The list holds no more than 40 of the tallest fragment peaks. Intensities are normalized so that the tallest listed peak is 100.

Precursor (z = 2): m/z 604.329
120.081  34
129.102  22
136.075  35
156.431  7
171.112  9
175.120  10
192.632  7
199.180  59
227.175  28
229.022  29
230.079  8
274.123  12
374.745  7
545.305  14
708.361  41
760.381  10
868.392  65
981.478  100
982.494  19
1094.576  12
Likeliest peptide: LILC[+57.0215]YEIQR
Conf.: near certain, 99%
Runners-up: n/a
Calculated monoisotopic mass: 1206.6431 Da; Cleavages seen: 6 of 8; Precursor neutral mass: 1206.643 Da
Fragment assignments: 981.478 y7; 868.392 y6; 199.180 a2; 708.361 y5; 136.075 imm(Y); 227.175 b2; 545.305 y4; 274.123 int(LC[+57.0215]); 1094.576 y8; 175.120 y1

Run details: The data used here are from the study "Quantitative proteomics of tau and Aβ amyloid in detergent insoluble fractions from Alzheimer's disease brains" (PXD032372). Sample from Homo sapiens. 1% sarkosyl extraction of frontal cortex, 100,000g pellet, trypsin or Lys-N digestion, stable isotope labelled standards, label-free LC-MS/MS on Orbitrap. Sample details: material: frontal cortex; clinical group: Alzheimer's disease. Enzymatic digestion was performed using trypsin. Which instrument and fragmentation? Orbitrap Eclipse and HCD.